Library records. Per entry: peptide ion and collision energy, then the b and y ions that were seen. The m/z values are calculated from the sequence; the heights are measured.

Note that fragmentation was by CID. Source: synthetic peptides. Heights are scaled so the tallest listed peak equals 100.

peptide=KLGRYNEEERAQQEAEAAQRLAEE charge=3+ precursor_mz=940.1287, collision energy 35
455.309   6% (b4) / 608.794   2% (y11(2+)) / 617.325   5% (y5) / 618.372   3% (b5) / 638.326   10% (b10(2+)) / 673.844   4% (b11(2+))
732.415   6% (b6) / 737.873   5% (b12(2+)) / 745.384   5% (y6) / 772.371   4% (y14(2+)) / 801.903   8% (b13(2+)) / 816.421   11% (y7)
850.422   45% (y15(2+)) / 861.458   20% (b7) / 866.424   38% (b14(2+)) / 887.458   38% (y8) / 901.943   10% (b15(2+)) / 914.943   100% (y16(2+))
966.464   42% (b16(2+)) / 979.464   27% (y17(2+)) / 990.500   44% (b8) / 1001.982   16% (b17(2+)) / 1016.501   10% (y9) / 1037.501   22% (b18(2+))
1043.985   3% (y18(2+)) / 1087.538   34% (y10) / 1101.530   17% (b19(2+)) / 1119.543   16% (b9) / 1182.539   32% (y20(2+)) / 1216.580   12% (y11)
1260.589   2% (y21(2+)) / 1271.641   2% (b22(2+)) / 1344.639   6% (y12) / 1345.642   3% (y23(2+)) / 1346.681   2% (b11) / 1472.698   3% (y13)
1474.740   1% (b12) / 1543.735   6% (y14)

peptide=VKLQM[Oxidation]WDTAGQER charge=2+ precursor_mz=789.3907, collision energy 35
304.162   6% (y2) / 341.255   9% (b3) / 432.220   9% (y3) / 469.313   12% (b4) / 489.242   26% (y4) / 545.273   6% (b9(2+))
560.279   21% (y5) / 616.349   6% (b5) / 661.326   100% (y6) / 675.809   15% (y11(2+)) / 739.856   21% (y12(2+)) / 776.353   41% (y7)
802.428   3% (b6) / 917.455   47% (b7) / 962.433   56% (y8) / 1018.503   6% (b8) / 1089.540   9% (b9) / 1109.468   41% (y9)
1237.527   24% (y10) / 1350.611   35% (y11) / 1403.662   12% (b12)

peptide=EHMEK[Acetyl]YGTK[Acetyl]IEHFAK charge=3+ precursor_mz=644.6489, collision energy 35
218.150   4% (y2) / 251.642   1% (y4(2+)) / 267.109   7% (b2) / 316.164   1% (y5(2+)) / 365.218   5% (y3) / 372.706   5% (y6(2+))
398.149   4% (b3) / 430.684   1% (b6(2+)) / 457.758   7% (y7(2+)) / 459.195   2% (b7(2+)) / 502.277   10% (y4) / 508.282   9% (y8(2+))
527.192   4% (b4) / 536.793   15% (y9(2+)) / 594.771   2% (b9(2+)) / 618.325   23% (y10(2+)) / 631.320   14% (y5) / 651.313   1% (b10(2+))
697.297   2% (b5) / 703.377   18% (y11(2+)) / 744.404   17% (y6) / 767.899   32% (y12(2+)) / 784.364   5% (b12(2+)) / 833.419   100% (y13(2+))
857.898   7% (b13(2+)) / 860.361   1% (b6) / 893.417   14% (b14(2+)) / 914.509   6% (y7) / 917.382   2% (b7) / 1015.557   3% (y8)
1018.430   3% (b8) / 1072.579   3% (y9) / 1235.642   1% (y10)

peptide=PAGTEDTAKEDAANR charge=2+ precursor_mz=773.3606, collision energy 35
226.119   2% (b3) / 289.162   3% (y2) / 327.166   5% (b4) / 360.199   7% (y3) / 431.236   100% (y4) / 437.723   12% (y8(2+))
456.209   13% (b5) / 488.246   7% (y9(2+)) / 545.760   7% (y10(2+)) / 546.263   47% (y5) / 558.246   2% (b11(2+)) / 571.236   42% (b6)
593.765   3% (b12(2+)) / 610.281   9% (y11(2+)) / 629.283   3% (b13(2+)) / 660.805   15% (y12(2+)) / 672.284   7% (b7) / 675.306   67% (y6)
686.305   6% (b14(2+)) / 689.316   88% (y13(2+)) / 724.834   88% (y14(2+)) / 743.321   22% (b8) / 803.401   62% (y7) / 871.416   19% (b9)
874.438   56% (y8) / 975.485   90% (y9) / 1000.458   15% (b10) / 1090.512   61% (y10) / 1115.485   76% (b11) / 1186.522   9% (b12)
1219.555   24% (y11) / 1257.559   5% (b13) / 1320.603   4% (y12) / 1371.602   9% (b14) / 1377.624   9% (y13) / 1448.661   3% (y14)

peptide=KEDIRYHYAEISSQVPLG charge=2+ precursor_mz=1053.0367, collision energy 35
373.172   2% (b3) / 642.357   1% (b5) / 653.315   2% (b10(2+)) / 687.367   1% (y7) / 709.857   4% (b11(2+)) / 732.362   2% (y13(2+))
753.373   2% (b12(2+)) / 796.889   3% (b13(2+)) / 800.451   1% (y8) / 805.420   4% (b6) / 810.412   2% (y14(2+)) / 860.918   18% (b14(2+))
866.954   2% (y15(2+)) / 910.452   100% (b15(2+)) / 924.468   3% (y16(2+)) / 929.494   1% (y9) / 942.479   7% (b7) / 958.979   12% (b16(2+))
988.989   8% (y17(2+)) / 1000.531   2% (y10) / 1015.521   19% (b17(2+)) / 1105.542   4% (b8) / 1176.580   4% (b9) / 1305.622   6% (b10)
1418.706   7% (b11) / 1720.829   3% (b14) / 1732.902   5% (y15) / 1819.897   8% (b15)

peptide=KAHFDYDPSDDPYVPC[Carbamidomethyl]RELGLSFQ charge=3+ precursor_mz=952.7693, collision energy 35
294.145   2% (y2) / 381.177   5% (y3) / 494.261   1% (y4) / 551.282   3% (y5) / 588.751   2% (b10(2+)) / 599.294   1% (b5)
603.800   18% (y10(2+)) / 646.265   3% (b11(2+)) / 653.335   3% (y11(2+)) / 664.366   2% (y6) / 694.791   2% (b12(2+)) / 762.357   3% (b6)
776.323   16% (b13(2+)) / 783.393   12% (y13(2+)) / 825.857   63% (b14(2+)) / 840.906   1% (y14(2+)) / 874.384   1% (b15(2+)) / 877.384   14% (b7)
898.420   9% (y15(2+)) / 990.462   20% (y17(2+)) / 1032.449   2% (b17(2+)) / 1061.469   1% (b9) / 1096.971   8% (b18(2+)) / 1129.507   1% (y19(2+))
1153.513   31% (b19(2+)) / 1176.496   3% (b10) / 1182.024   13% (b20(2+)) / 1206.594   48% (y10) / 1238.566   100% (b21(2+)) / 1282.082   24% (b22(2+))
1291.523   9% (b11) / 1305.662   3% (y11) / 1355.616   24% (b23(2+)) / 1551.639   1% (b13) / 1565.778   2% (y13) / 1650.707   7% (b14)